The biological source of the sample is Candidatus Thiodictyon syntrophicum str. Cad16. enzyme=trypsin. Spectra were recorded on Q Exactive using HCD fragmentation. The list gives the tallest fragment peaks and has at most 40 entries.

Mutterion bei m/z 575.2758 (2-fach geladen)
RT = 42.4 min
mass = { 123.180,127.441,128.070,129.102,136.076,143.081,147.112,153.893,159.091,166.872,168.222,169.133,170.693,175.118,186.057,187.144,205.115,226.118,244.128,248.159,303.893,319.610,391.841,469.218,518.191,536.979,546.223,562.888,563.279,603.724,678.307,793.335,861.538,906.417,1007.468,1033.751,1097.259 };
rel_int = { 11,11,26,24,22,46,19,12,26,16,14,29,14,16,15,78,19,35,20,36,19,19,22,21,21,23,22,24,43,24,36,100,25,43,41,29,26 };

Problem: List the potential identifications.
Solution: AATLDDWETK - firm, 99%

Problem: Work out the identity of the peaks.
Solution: 793.335 is y6; 143.081 is b2; 563.279 is y4; 906.417 is y7; 1007.468 is y8; 678.307 is y5; 248.159 is y2; 226.118 is b3-H2O; 159.091 is immonium W; 129.102 is y1-H2O; 244.128 is b3; 147.112 is y1

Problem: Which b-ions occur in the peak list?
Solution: b2 and b3.